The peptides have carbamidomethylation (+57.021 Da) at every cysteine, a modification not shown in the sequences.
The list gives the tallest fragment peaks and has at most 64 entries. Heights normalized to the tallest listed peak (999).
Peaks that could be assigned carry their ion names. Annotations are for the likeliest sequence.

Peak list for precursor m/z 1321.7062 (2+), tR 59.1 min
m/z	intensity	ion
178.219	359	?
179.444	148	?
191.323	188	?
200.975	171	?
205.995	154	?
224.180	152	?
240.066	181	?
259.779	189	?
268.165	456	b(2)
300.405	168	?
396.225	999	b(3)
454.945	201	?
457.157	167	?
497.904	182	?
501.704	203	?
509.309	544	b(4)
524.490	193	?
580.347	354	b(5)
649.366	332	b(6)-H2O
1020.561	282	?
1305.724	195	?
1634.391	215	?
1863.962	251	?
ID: (+26)-IQQIASISANNDEVIGELIATAFAK (low)
Observed mass: 2641.398 Da

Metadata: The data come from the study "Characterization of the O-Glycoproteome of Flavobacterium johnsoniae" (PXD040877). Species sampled: Flavobacterium johnsoniae UW101. Conditions of this sample: strain: UW101; extract: SDS-PAGE gel bands, trypsin digest. Proteolytic enzyme: trypsin. Instrument of acquisition: Orbitrap Fusion Lumos.